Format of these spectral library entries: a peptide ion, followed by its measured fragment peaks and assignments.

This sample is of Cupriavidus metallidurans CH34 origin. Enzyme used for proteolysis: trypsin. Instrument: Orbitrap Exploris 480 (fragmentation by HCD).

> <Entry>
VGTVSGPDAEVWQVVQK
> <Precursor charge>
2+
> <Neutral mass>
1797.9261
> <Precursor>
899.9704
| 质荷比 | 相对强度 | 归属 |
| ---: | ---: | ---: |
| 157.098 | 2688 | b2 |
| 159.076 | 1989 | internal GT |
| 169.134 | 1790 |  |
| 173.129 | 2839 |  |
| 214.117 | 2067 |  |
| 228.133 | 1868 | internal QV |
| 240.134 | 9995 | b3-18 |
| 258.144 | 10000 | b3 |
| 275.171 | 2314 | y2 |
| 309.154 | 1852 |  |
| 311.209 | 4756 |  |
| 315.147 | 2043 | internal WQ |
| 326.172 | 1940 |  |
| 327.166 | 3945 |  |
| 329.219 | 1937 |  |
| 339.203 | 2377 | b4-18 |
| 366.179 | 1909 |  |
| 374.241 | 2815 | y3 |
| 414.214 | 2053 | internal VWQ |
| 426.238 | 1805 | b5-18 |
| 473.307 | 2795 | y4 |
| 557.217 | 1886 |  |
| 573.231 | 2235 |  |
| 601.366 | 2708 | y5 |
| 638.278 | 1705 |  |
| 656.294 | 2386 |  |
| 686.325 | 3208 |  |
| 787.445 | 5713 | y6 |
| 886.515 | 3064 | y7 |
| 1002.488 | 4221 |  |
| 1015.539 | 2462 |  |
| 1069.498 | 2588 |  |
| 1097.539 | 3079 |  |
| 1130.559 | 1749 |  |
| 1230.586 | 2164 |  |
| 1298.672 | 5371 | y11 |
| 1355.690 | 5767 | y12 |
| 1442.727 | 6675 | y13 |
| 1443.706 | 4026 |  |
| 1495.728 | 3030 |  |
Match probability: 99%

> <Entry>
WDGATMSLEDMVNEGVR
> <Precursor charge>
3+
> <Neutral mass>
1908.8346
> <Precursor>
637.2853
| 质荷比 | 相对强度 | 归属 |
| ---: | ---: | ---: |
| 159.091 | 2478 | imm(W) |
| 173.129 | 1490 | internal SL-28 |
| 175.118 | 2798 | y1 |
| 201.123 | 1074 | internal SL |
| 203.122 | 548 |  |
| 212.103 | 709 | internal GAT-18 |
| 219.080 | 904 | internal MS |
| 227.065 | 984 | internal ED-18 |
| 230.114 | 787 | internal GAT |
| 243.134 | 633 | internal LE |
| 244.091 | 853 | internal NE |
| 245.076 | 1043 | internal ED |
| 247.074 | 608 | internal DM |
| 285.086 | 823 |  |
| 302.114 | 1163 | b2 |
| 327.130 | 706 |  |
| 331.208 | 3757 | y3 |
| 358.161 | 606 | internal LED |
| 359.133 | 636 | b3 |
| 430.175 | 591 | b4 |
| 458.174 | 552 |  |
| 460.254 | 1852 | y4 |
| 513.208 | 729 | b5-18 |
| 531.217 | 606 | b5 |
| 557.266 | 1428 | y5-17 |
| 574.294 | 10000 | y5 |
| 582.230 | 717 |  |
| 585.261 | 723 |  |
| 662.260 | 611 | b6 |
| 673.362 | 6963 | y6 |
| 713.280 | 596 |  |
| 731.280 | 882 | b7-18 |
| 804.401 | 3708 | y7 |
| 902.407 | 685 | y8-17 |
| 919.429 | 6445 | y8 |
| 1030.473 | 819 |  |
| 1031.447 | 597 | y9-17 |
| 1048.471 | 3000 | y9 |
| 1106.432 | 823 |  |
| 1248.581 | 646 | y11 |
Match probability: 99%

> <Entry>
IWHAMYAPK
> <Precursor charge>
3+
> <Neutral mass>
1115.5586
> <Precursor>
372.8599
| 质荷比 | 相对强度 | 归属 |
| ---: | ---: | ---: |
| 120.080 | 1309 |  |
| 129.102 | 4182 | y1-18 |
| 130.086 | 2152 | y1-17 |
| 136.076 | 2625 | imm(Y) |
| 141.103 | 860 |  |
| 147.113 | 6362 | y1 |
| 159.091 | 3694 | imm(W) |
| 166.061 | 1227 |  |
| 170.060 | 894 |  |
| 175.119 | 1216 |  |
| 195.087 | 718 |  |
| 199.181 | 2852 |  |
| 209.104 | 1656 | internal HA |
| 224.116 | 1259 |  |
| 226.154 | 2091 | y2-18 |
| 227.175 | 750 |  |
| 244.165 | 10000 | y2 |
| 260.197 | 1189 |  |
| 285.008 | 676 |  |
| 286.010 | 720 |  |
| 287.008 | 687 |  |
| 307.118 | 1102 |  |
| 315.204 | 1715 | y3 |
| 324.145 | 3931 | internal WH |
| 357.068 | 763 |  |
| 366.148 | 1180 | internal AMY |
| 395.181 | 1225 | internal WHA |
| 409.204 | 3096 | y7^2 |
| 437.233 | 1388 | b3 |
| 478.268 | 1068 | y4 |
| 493.731 | 1144 | y8-17^2 |
| 502.244 | 698 | y8^2 |
| 503.211 | 679 | internal HAMY |
| 574.245 | 1256 |  |
| 609.308 | 851 | y5 |
| 644.263 | 704 |  |
| 672.260 | 1373 |  |
| 680.344 | 2686 | y6 |
| 743.297 | 969 |  |
| 760.326 | 661 |  |
Match probability: 99%